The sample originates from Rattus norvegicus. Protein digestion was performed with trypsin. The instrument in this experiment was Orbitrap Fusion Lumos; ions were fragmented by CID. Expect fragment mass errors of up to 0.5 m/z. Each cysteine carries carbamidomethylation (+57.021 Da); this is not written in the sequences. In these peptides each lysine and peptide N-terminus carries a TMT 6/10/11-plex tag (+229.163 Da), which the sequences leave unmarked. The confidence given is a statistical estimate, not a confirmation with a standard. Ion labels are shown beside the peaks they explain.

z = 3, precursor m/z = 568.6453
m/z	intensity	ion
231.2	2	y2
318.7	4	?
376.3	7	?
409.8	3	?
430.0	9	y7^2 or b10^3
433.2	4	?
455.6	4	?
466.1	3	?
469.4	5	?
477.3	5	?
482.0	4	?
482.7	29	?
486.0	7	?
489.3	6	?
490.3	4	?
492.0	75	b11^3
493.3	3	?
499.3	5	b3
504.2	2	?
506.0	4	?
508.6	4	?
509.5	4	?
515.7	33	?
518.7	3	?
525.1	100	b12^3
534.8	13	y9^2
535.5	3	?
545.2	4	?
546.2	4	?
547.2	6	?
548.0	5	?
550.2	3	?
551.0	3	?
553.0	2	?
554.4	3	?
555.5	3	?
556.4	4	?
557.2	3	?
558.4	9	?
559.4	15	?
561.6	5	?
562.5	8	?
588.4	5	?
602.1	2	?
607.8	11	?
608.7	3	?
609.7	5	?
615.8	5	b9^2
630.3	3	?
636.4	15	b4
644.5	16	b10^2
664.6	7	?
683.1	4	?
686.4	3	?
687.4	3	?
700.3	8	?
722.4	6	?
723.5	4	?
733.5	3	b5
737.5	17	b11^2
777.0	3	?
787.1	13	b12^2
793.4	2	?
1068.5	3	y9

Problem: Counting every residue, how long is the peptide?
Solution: 13 amino acid residues.

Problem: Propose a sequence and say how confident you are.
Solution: LGVHPLSCHGWVL (very strong)